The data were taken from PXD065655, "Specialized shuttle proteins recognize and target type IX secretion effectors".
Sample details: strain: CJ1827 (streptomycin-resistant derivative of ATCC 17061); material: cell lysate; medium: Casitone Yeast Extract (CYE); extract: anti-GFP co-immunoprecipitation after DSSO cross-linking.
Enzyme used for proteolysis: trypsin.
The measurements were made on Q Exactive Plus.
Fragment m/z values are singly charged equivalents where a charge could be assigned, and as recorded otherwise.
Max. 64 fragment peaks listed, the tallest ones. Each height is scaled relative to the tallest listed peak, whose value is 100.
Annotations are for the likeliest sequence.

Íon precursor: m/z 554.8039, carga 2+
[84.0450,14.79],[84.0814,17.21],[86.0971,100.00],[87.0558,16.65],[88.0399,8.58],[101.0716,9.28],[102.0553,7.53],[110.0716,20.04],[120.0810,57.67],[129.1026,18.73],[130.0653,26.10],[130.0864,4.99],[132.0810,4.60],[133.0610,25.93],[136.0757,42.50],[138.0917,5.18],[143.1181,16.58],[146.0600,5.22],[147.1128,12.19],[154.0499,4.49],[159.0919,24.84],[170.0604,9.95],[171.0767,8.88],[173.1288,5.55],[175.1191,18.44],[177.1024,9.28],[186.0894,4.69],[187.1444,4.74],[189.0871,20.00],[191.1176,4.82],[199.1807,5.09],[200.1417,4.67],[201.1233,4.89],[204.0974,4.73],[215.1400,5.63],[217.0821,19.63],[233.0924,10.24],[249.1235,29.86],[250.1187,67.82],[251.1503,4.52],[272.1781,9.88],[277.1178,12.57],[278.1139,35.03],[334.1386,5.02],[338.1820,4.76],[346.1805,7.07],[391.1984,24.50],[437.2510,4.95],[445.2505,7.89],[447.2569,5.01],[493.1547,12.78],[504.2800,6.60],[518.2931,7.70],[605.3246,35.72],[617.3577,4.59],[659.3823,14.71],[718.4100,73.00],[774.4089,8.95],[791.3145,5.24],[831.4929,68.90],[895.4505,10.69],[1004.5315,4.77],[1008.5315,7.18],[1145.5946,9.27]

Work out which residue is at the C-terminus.
R, arginine.

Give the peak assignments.
175.1191: y1 +R, 718.4100: y6, 831.4929: y7 +I, 278.1139: b2 +NY, 391.1984: b3 +I, 504.2800: b4 +L, 605.3246: b5 +T, 87.0558: a1, 250.1187: a2, 187.1444: int(LT-CO), 215.1400: int(LT), 86.0971: L/I immonium, 88.0399: D immonium, 136.0757: Y immonium

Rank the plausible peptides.
NYILTTIDR
Match confidence: firm
Could also be: nothing close

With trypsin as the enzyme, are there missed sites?
Count: 0.

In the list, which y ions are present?
y1, y6 and y7.

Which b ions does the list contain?
b2, b3, b4 and b5.